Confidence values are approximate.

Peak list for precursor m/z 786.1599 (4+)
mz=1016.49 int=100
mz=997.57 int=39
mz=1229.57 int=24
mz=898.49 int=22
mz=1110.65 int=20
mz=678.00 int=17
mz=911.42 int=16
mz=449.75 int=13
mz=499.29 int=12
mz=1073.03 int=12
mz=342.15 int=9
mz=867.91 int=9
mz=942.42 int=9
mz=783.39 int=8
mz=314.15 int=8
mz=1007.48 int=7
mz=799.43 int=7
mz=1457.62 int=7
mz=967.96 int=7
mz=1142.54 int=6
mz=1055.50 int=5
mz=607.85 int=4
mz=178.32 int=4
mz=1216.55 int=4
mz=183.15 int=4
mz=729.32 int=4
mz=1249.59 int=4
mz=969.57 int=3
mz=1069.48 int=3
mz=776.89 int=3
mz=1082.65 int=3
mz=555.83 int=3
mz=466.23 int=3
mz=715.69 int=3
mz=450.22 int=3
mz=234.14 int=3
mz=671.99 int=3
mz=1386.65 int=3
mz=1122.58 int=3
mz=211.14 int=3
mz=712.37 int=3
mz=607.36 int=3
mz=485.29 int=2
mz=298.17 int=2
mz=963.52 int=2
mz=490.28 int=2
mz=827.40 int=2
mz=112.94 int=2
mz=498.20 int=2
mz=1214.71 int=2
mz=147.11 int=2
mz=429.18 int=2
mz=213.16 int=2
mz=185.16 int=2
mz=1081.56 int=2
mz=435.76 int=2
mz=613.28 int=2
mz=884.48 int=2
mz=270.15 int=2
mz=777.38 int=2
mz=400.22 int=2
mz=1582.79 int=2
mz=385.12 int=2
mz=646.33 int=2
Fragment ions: y1 at 147.11, internal LP-CO at 183.15, internal VL-CO at 185.16, internal LP at 211.14, internal VL at 213.16, y2 at 234.14, b3-H2O at 298.17, b7++ at 400.22, b8++ at 449.75, y4 at 450.22, b9-H2O++ at 490.28, b9++ at 499.29, b10++ at 555.83, y5 at 613.28, internal PLSPNH at 646.33, y19+++ at 678.00, y20+++ at 715.69, y7 at 783.39, b7 at 799.43, y16++ at 867.91, b8 at 898.49, y17++ at 911.42, y18++ at 967.96, a9 at 969.57, b9 at 997.57, y19-H2O++ at 1007.48, y19++ at 1016.49, y10 at 1069.48, y20++ at 1073.03, a10 at 1082.65, b10 at 1110.65, y11 at 1216.55, y13 at 1386.65
Shortlist:
1. LTTRPTEVVLPLSPNHGLFGNDGLYSESK (confidence 99%)
Modifications: none | Bond coverage: 15 of 28 | Measured neutral mass: 3140.610 Da | Stretches of unproven order: L1-E7, P14-H16, G17-L18, G20-D22, G23-L24, S26-E27

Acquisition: Species listed for the study: Yarrowia lipolytica and Rhodotorula toruloides. Experimental condition: strain: IFO0880; material: cells; method: label-free data-dependent acquisition, Orbitrap Fusion Lumos. Digestion of the proteins employed trypsin. Fragmentation = HCD.